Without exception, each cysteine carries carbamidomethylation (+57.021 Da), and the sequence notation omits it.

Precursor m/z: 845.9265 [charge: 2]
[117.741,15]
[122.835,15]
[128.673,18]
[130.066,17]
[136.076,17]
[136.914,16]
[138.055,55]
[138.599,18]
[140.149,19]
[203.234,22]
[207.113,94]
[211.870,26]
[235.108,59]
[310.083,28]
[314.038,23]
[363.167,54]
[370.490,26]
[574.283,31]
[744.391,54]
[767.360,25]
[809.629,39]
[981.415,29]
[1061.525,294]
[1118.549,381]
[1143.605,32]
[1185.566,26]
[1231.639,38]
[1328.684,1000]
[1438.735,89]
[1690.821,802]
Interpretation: SFQPLGPGYGISQSSR(+10.01) 0.90
Elemental formula: C68[13C]6H113N17[15N]4O24; Theoretical neutral mass: 1689.8350 Da; Error: +2.0 ppm; Matched intensity: 63%; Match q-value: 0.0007; Taxon: Homo sapiens; Residues whose order the peaks leave open: S1-F2, P7-Y9, G10-I11, S12-R16
Interpreted peaks: {"1328.684": "y13", "1118.549": "y11", "1061.525": "y10", "207.113": "a2", "1438.735": "y14-H2O", "235.108": "b2", "744.391": "y7", "363.167": "b3", "1231.639": "y12", "574.283": "y5", "136.076": "imm(Y)"}

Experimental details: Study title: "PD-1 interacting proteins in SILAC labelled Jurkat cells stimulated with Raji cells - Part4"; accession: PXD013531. Organism: Homo sapiens. Conditions of this sample: strain: Jurkat T cells with heavy-labelled Raji B cells; material: PD-1-OST affinity-purified complexes from cell lysate; extract: Strep-Tactin affinity purification. Digested with trypsin. The data come from Orbitrap Fusion Lumos. These are deconvoluted peaks, so an ion of higher charge, the precursor included, can appear at its 1+ m/z.